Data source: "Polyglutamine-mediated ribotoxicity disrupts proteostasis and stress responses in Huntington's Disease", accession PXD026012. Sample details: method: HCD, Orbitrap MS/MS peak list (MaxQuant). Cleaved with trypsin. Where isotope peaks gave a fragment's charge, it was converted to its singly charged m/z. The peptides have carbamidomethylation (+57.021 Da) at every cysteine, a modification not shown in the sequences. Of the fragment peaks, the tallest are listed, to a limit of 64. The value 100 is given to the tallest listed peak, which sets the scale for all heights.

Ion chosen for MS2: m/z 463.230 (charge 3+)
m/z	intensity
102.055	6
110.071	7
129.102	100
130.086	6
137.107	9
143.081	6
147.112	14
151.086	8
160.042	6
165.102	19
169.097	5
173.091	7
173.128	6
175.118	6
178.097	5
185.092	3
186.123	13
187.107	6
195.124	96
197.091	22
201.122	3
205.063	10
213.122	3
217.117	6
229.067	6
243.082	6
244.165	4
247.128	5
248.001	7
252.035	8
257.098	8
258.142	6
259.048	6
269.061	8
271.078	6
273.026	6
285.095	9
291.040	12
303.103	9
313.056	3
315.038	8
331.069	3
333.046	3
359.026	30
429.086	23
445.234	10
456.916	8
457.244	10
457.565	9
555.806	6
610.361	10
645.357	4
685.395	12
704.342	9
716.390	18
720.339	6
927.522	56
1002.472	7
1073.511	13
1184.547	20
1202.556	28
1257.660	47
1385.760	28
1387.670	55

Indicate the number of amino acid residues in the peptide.
14 residues.

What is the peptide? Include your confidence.
GKEANGDAGEKSPK
Chance of being right: 0.99

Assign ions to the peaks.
[(102.055, "immonium E"), (129.102, "y1-H2O"), (130.086, "y1-NH3"), (147.112, "y1"), (169.097, "b2-NH3"), (185.092, "b4-NH3++"), (186.123, "b2"), (244.165, "y2"), (645.357, "y6"), (716.390, "y7"), (1002.472, "y10"), (1073.511, "y11"), (1184.547, "y12-H2O"), (1202.556, "y12"), (1387.670, "precursor")]

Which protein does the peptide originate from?
Nucleolar RNA helicase 2 (Ddx21, Q9JIK5, Mus musculus), residues 133 to 146.

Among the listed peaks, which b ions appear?
b2.